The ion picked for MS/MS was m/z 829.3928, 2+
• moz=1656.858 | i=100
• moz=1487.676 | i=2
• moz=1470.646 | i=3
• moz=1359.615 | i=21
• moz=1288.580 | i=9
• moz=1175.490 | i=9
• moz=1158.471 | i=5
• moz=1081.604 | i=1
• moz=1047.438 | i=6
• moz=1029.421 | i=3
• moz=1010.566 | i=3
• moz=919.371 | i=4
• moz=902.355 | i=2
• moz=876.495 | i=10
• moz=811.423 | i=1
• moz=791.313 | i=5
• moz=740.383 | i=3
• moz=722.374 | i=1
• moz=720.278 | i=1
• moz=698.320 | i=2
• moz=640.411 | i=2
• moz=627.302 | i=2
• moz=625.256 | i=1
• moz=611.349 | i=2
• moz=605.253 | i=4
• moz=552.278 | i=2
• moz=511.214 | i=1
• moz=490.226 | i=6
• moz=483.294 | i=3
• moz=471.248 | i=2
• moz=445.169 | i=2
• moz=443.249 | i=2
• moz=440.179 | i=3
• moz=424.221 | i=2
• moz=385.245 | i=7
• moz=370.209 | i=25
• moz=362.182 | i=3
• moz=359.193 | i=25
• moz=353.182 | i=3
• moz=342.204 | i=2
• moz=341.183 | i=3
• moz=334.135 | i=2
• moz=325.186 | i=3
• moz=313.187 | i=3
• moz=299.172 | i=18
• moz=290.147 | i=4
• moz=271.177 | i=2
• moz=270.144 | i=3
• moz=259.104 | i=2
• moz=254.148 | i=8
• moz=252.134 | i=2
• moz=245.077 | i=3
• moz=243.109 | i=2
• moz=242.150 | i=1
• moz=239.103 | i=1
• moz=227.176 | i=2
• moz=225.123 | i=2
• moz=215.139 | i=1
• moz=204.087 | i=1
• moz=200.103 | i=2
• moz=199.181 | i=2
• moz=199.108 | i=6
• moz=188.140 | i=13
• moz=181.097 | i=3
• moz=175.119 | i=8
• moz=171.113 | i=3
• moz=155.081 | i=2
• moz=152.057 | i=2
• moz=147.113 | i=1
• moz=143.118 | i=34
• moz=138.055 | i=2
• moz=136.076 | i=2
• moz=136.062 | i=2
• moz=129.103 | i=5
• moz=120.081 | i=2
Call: [Carbamidomethyl]-IQALQQQADDAEDR 0.85 or something else 0.15
PTMs: carbamidomethylation on the N-terminus | Precursor mass error: +0.4 ppm | Bonds covered: 12 of 13 | Protein: Tropomyosin alpha-4 chain (Tpm4, Q6IRU2) | Protein positions: 14-27 | Measured neutral mass: 1656.771 Da | Stretches of unproven order: A11-E12
Fragment assignments:
- a1, 143.118
- b1, 171.113
- y1, 175.119
- internal-QA, 200.103
- internal-LQ, 242.150
- internal-ED, 245.077
- a2, 271.177
- y2, 290.147
- b2, 299.172
- internal-QAL, 313.187
- b3-NH3, 353.182
- b3, 370.209
- b4, 483.294
- y4, 490.226
- y5, 605.253
- b5, 611.349
- y6, 720.278
- y7, 791.313
- y8-NH3, 902.355
- y8, 919.371
- y9-H2O, 1029.421
- y9, 1047.438
- y10-NH3, 1158.471
- y10, 1175.490
- y11, 1288.580
- y12, 1359.615
- y13-NH3, 1470.646
- y13, 1487.676

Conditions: Biological source: Mus musculus. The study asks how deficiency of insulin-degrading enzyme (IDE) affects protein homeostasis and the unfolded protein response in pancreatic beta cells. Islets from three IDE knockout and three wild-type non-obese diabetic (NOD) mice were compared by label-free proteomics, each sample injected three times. The sample: strain: NOD; material: pancreatic islets. Digestion of the proteins employed trypsin. Instrument = timsTOF. Multiply charged fragments may be listed at their singly charged m/z, since the data were charge-deconvoluted.